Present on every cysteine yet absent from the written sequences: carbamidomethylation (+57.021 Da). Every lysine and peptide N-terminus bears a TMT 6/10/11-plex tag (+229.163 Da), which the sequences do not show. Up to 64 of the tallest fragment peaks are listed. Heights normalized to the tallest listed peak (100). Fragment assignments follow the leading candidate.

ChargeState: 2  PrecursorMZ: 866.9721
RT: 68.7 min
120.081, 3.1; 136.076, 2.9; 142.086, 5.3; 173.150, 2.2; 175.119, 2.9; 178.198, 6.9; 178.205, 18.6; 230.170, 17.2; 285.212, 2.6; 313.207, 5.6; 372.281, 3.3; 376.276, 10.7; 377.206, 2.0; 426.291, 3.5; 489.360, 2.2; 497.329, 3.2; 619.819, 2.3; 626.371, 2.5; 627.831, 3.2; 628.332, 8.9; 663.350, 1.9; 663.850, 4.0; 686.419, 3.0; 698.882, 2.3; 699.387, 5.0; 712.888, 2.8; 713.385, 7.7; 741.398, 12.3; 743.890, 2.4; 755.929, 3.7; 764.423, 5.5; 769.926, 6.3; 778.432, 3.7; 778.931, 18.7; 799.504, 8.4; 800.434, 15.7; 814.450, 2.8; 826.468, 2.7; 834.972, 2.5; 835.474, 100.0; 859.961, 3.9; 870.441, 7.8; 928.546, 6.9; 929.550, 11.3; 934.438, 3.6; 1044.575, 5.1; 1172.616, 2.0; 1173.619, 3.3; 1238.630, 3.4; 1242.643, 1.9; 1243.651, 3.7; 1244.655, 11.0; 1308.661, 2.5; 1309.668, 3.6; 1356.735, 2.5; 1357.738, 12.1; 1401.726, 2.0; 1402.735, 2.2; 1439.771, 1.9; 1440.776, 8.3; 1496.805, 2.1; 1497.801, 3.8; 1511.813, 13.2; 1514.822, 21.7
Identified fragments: y6 686.42 | y7 799.50 | y8 928.55 | y10 1172.62 | y11 1243.65 | y12 1356.74 | b1 377.21 | b6 934.44 | b2-CH4SO 426.29 | b3-CH4SO 497.33 | b4-CH4SO 626.37 | b5-CH4SO 741.40 | b6-CH4SO 870.44 | precursor-CH4SO²⁺ 834.97 | intact tag 230.17
Plausible peptides: {"M[Oxidation]LAEDELRDAVLL": 0.80}

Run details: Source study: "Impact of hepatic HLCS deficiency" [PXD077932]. Sample: Mus musculus. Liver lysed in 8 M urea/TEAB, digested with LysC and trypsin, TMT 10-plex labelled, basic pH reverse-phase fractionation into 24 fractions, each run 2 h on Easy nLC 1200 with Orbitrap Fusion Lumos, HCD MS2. Sample details: run type: fraction series; material: liver; genotype: Hlcs floxed; time: 24 h fasted; tmt mix: eGFP-injected control and iCre-injected Hlcs liver knockout; fraction: 19. Cleaved with trypsin. These are HCD spectra acquired on Orbitrap Fusion Lumos.